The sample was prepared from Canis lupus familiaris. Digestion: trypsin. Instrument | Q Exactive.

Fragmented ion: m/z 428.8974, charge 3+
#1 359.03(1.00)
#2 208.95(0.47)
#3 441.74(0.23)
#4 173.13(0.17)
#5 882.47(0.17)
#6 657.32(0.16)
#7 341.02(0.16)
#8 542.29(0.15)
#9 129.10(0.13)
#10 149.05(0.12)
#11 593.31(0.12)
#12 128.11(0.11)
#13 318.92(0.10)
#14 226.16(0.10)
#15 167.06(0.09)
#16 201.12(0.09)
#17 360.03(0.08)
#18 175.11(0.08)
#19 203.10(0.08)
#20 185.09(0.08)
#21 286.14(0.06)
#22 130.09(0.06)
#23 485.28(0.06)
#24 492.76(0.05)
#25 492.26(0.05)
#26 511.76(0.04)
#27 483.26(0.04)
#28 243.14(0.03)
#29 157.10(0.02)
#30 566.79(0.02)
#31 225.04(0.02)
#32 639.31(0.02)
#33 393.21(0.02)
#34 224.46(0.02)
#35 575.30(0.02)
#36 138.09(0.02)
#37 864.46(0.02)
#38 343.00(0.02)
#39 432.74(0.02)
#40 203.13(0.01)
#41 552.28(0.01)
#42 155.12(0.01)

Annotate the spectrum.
{"y1-H2O": 129.10, "y1-NH3": 130.09, "y3-H2O^2+": 157.10, "a2": 173.13, "b2": 201.12, "y5^2+": 243.14, "y8^2+": 393.21, "y9-H2O^2+": 432.74, "y9^2+": 441.74, "y10-H2O^2+": 483.26, "y5": 485.28, "y10^2+": 492.26, "y10^2+ M+1": 492.76, "y6": 542.29, "int. PKN[Deamidated]GPG": 552.28, "y12^2+": 593.31, "y7-H2O": 639.31, "y7": 657.32, "y9-H2O": 864.46, "y9": 882.47}

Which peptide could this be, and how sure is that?
VTTTPKN[Deamidated]GPGPSK
ID confidence: very strong, 99%
Alternative assignments: none found

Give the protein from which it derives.
Fibronectin (FN1, Q28275), residues 1613 to 1625; it is shared, with other genes numbering 2.

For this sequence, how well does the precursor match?
Compared with the calculated m/z (428.8980), the error amounts to -1.4 ppm.